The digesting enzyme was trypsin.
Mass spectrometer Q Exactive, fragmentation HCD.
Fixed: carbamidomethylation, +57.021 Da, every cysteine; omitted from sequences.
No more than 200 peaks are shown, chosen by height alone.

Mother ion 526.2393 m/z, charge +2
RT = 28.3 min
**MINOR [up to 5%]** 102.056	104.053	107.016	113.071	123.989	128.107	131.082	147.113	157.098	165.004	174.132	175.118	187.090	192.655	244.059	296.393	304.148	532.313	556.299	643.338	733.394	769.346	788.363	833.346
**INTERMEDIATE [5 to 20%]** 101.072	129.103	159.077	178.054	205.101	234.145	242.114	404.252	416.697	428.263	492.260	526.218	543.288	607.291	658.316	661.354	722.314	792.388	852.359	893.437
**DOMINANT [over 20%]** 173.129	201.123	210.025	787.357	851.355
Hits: {"TVEDN(deam)GM(ox)LR": "99%"}
Monoisotopic mass: 1050.4652 Da; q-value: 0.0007
Fragment assignments: 102.056 immonium E, 104.053 immonium M, 173.129 a2, 174.132 a2 13C, 175.118 y1, 201.123 b2, 304.148 y5++, 428.263 y4-CH4SO, 492.260 y4, 543.288 y5-CH4SO, 607.291 y5, 658.316 y6-CH4SO, 722.314 y6, 787.357 y7-CH4SO, 788.363 y7-CH4SO 13C, 833.346 y7-H2O, 851.355 y7, 852.359 y7 13C